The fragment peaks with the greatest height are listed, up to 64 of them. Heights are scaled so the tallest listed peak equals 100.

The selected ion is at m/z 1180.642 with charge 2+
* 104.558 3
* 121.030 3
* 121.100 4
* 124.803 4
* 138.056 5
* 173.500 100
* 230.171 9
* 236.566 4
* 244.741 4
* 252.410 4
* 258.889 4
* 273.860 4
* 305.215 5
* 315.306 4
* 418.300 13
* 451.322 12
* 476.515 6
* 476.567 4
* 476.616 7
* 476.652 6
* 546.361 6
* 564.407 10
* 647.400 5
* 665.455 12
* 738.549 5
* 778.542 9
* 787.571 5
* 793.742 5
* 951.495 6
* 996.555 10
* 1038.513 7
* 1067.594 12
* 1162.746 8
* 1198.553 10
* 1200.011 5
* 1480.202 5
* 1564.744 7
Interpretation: [TMTpro]-LQGSC[Carbamidomethyl]TSC[Carbamidomethyl]PSSIITLK[TMTpro], firm, 99%
Modified residues: a TMTpro tag on the N-terminus, carbamidomethylation on C5, carbamidomethylation on C8 and a TMTpro tag on K16
Chemical formula: C88[13C]14H176N22[15N]4O32S2
Theoretical neutral mass: 2359.2736 Da
Intensity explained: 29%
Bonds covered: 8 of 15
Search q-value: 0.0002
Source protein: NFU1 iron-sulfur cluster scaffold homolog, mitochondrial (Nfu1, Q9QZ23)
Protein positions: 206-221
Organism: Mus musculus
Residues the ladder does not order: G3-T6, S7-C8, P9-I12
Peaks accounted for:
305.22,intact tag
418.30,b1
451.32,y1
546.36,b2
564.41,y2
665.46,y3
778.54,y4
951.50,b6
1162.75,y8
1198.55,b8
1564.74,b12-H2O

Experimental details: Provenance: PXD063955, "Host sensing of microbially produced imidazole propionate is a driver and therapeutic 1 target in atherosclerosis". Sampled organism(s): Mus musculus. Enzyme: trypsin. Measured on Orbitrap Fusion (HCD).